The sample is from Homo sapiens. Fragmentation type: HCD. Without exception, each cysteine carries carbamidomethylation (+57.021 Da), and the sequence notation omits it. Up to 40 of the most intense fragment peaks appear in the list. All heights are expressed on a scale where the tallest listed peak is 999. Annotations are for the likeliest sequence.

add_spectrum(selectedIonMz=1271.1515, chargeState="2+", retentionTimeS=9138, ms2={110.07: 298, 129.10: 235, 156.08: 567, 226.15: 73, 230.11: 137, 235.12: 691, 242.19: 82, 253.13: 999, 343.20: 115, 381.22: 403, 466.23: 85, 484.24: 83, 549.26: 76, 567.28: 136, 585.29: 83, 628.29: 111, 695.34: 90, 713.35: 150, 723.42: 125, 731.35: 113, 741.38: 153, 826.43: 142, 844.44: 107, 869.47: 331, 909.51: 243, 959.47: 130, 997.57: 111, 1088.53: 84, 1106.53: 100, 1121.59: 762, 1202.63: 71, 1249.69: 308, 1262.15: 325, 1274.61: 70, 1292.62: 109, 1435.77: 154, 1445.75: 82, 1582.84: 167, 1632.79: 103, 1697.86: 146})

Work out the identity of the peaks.
156.08: y1 +H | 253.13: y2 +P | 381.22: y3 +K | 723.42: y6 +TQI | 909.51: y8 +SV | 1121.59: y10 +PD | 1249.69: y11 +K | 1435.77: y12 +W | 1582.84: y13 +F | 1697.86: y14 +D | 731.35: b7 | 844.44: b8 +I | 959.47: b9 +D | 1106.53: b10 +F | 1292.62: b11 +W | 1632.79: b14 +KPD | 235.12: y2-H2O | 484.24: b5-H2O | 585.29: b6-H2O | 713.35: b7-H2O | 826.43: b8-H2O | 1088.53: b10-H2O | 1274.61: b11-H2O | 1262.15: prec-H2O++ | 226.15: internal KP | 230.11: internal TQ | 242.19: internal IK | 343.20: internal TQI | 628.29: internal PDSVTQ | 110.07: immonium H

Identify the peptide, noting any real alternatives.
#1 ELASTTQIDFWKPDSVTQIKPH (prob. 99%)

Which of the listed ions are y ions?
y1, y2, y3, y6, y8, y10, y11, y12, y13 and y14.

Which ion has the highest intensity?
m/z 253.13 is identified as y2, representing the last 2 residues (PH), charge 1+.

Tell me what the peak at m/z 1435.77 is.
Ion: y12. m/z: 1435.77. Corresponds to the last 12 residues (WKPDSVTQIKPH), charge 1+.